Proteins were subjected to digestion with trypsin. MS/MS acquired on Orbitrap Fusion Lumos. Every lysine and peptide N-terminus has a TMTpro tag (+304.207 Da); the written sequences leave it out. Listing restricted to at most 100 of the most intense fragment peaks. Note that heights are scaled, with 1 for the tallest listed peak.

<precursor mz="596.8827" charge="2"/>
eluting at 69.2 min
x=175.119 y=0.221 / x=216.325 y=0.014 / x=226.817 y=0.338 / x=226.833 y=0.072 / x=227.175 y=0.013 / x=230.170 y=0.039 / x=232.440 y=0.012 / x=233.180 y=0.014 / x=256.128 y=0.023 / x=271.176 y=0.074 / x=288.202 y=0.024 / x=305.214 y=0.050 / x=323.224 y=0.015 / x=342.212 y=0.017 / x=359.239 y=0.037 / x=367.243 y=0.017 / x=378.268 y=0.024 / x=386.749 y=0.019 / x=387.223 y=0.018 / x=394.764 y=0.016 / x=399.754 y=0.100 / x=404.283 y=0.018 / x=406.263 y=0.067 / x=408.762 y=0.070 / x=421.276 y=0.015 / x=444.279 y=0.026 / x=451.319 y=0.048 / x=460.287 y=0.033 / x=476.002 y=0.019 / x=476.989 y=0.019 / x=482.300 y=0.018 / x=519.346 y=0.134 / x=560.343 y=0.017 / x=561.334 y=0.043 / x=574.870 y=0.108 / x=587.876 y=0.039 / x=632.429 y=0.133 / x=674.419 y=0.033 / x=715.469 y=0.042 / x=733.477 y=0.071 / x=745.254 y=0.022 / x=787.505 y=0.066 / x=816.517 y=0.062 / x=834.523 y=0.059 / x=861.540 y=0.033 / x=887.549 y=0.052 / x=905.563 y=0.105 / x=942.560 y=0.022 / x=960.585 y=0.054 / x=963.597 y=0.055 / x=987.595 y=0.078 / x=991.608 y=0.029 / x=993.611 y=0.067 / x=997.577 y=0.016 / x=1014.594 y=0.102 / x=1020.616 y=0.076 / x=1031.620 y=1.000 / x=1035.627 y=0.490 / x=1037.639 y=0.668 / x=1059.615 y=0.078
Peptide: TLLTTALR (firm)
Residues the ladder does not order: none
Annotated peaks: y1 175.119; y2 288.202; y3 359.239; y4 460.287; y5 561.334; y6 674.419; y7 787.505; b1 406.263; b2 519.346; b3 632.429; b4 733.477; b5 834.523; b6 905.563; y2-NH3 271.176; y3-NH3 342.212; b4-H2O 715.469; b5-H2O 816.517; b6-H2O 887.549; a1 378.268; p-H2O(2+) 587.876; internal LTTA 387.223; tag ion 305.214